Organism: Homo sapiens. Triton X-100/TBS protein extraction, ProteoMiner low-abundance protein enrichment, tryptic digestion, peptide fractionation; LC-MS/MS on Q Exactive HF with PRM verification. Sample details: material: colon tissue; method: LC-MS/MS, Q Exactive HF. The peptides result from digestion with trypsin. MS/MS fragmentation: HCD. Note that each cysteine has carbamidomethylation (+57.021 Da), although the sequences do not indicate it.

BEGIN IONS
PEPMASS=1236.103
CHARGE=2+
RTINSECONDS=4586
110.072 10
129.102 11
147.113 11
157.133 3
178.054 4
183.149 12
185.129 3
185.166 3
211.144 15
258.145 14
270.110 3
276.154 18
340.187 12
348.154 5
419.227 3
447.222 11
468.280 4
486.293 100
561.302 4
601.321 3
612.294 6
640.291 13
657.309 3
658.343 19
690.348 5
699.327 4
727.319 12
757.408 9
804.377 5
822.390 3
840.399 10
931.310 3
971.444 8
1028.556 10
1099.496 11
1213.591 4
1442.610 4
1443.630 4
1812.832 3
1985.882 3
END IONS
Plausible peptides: {"ALASCHSLMQLDDGTLVGDPLEK with an M+1 precursor": "high"}
PTMs: only the fixed ones
Elemental formula: C104H172N28O37S2
Cleavages seen: 13 of 22
Stretches of unproven order: A1-L2, A3-H6, L11-D13, G14-L16, P20-L21
Labelled peaks:
m/z 110.072: imm. H
m/z 129.102: y1-H2O
m/z 147.113: y1
m/z 157.133: a2
m/z 183.149: internal PL-CO
m/z 185.129: b2
m/z 211.144: internal PL
m/z 258.145: y2-H2O
m/z 270.110: internal GDP
m/z 276.154: y2
m/z 340.187: internal PLE
m/z 468.280: y4-H2O
m/z 486.293: y4
m/z 601.321: y5
m/z 612.294: a6
m/z 640.291: b6
m/z 658.343: y6
m/z 699.327: a7
m/z 727.319: b7
m/z 757.408: y7
m/z 822.390: b8-H2O
m/z 840.399: b8
m/z 971.444: b9
m/z 1028.556: y10
m/z 1099.496: b10
m/z 1812.832: b17